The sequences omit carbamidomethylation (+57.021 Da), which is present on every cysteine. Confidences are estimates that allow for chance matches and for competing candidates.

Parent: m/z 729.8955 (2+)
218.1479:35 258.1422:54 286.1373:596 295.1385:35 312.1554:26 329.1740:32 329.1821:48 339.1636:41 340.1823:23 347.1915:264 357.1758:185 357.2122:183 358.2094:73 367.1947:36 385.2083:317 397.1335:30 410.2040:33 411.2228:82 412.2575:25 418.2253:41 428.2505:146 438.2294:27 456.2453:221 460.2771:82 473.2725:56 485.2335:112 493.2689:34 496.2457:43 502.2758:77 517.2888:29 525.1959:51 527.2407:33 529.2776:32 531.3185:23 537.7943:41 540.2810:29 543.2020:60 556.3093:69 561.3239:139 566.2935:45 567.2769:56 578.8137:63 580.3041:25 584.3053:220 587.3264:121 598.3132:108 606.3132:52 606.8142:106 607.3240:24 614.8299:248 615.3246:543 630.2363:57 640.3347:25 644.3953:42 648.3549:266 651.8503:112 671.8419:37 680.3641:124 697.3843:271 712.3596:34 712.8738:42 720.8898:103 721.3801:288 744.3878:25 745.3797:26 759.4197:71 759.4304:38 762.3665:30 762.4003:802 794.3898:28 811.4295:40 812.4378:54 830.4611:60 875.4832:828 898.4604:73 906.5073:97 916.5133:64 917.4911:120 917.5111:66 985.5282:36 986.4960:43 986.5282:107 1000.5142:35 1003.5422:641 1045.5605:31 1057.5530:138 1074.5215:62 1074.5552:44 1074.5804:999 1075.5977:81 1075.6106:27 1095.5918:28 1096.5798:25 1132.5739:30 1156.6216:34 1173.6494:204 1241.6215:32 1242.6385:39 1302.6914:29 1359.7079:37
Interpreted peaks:
m/z 218.1479: y2+ +AK
m/z 347.1915: y3+ +E
m/z 460.2771: y4+ +I
m/z 561.3239: y5+ +T
m/z 648.3549: y6+ +S
m/z 762.4003: y7+ +N
m/z 875.4832: y8+ +L
m/z 1003.5422: y9+ +Q
m/z 502.2758: y9++
m/z 1074.5804: y10+ +A
m/z 537.7943: y10++
m/z 1173.6494: y11+ +V
m/z 587.3264: y11++
m/z 1302.6914: y12+ +E
m/z 651.8503: y12++
m/z 1359.7079: y13+ +G
m/z 680.3641: y13++
m/z 286.1373: b3+ +VGE
m/z 385.2083: b4+ +V
m/z 456.2453: b5+ +A
m/z 584.3053: b6+ +Q
m/z 697.3843: b7+ +L
m/z 811.4295: b8+ +N
m/z 898.4604: b9+ +S
m/z 1241.6215: b12+ +TIE
m/z 329.1821: y3-H2O+
m/z 744.3878: y7-H2O+
m/z 745.3797: y7-NH3+
m/z 985.5282: y9-H2O+
m/z 986.5282: y9-NH3+
m/z 493.2689: y9-H2O++
m/z 1057.5530: y10-NH3+
m/z 529.2776: y10-NH3++
m/z 1156.6216: y11-NH3+
m/z 578.8137: y11-NH3++
m/z 671.8419: y13-NH3++
m/z 367.1947: b4-H2O+
m/z 438.2294: b5-H2O+
m/z 566.2935: b6-H2O+
m/z 567.2769: b6-NH3+
m/z 258.1422: a3+
m/z 357.2122: a4+
m/z 428.2505: a5+
m/z 556.3093: a6+
m/z 720.8898: p-H2O++
m/z 721.3801: p-NH3++
m/z 357.1758: GEVA internal
m/z 412.2575: VAQL internal
Peptide: VGEVAQLNSTIEAK (secure, 99%)
Modifications: none
Molecular formula: C62H107N17O23
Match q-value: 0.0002
Source protein: Chromosome partition protein Smc (NEF87_004941, A0ABY6HYP9)
Position in protein: 216-229
Protein's organism: Candidatus Lokiarchaeum
Observed mass: 1457.776 Da
Probable co-eluting peptide: DDPSQSANLLAEAK/2 at m/z 729.85, with b5+ 543.2020, b6+ 630.2363, y6+ 644.3953, y9+ 916.5133

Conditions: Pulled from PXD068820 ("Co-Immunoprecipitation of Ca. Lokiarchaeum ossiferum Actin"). The sample comes from Candidatus Lokiarchaeum ossiferum. Experimental condition: material: formaldehyde-crosslinked cell lysate; treatment: anti-Lokiactin antibody pull-down; extract: immunoprecipitation, on-bead digest. Digestion was done with trypsin. The measurements were made on timsTOF HT.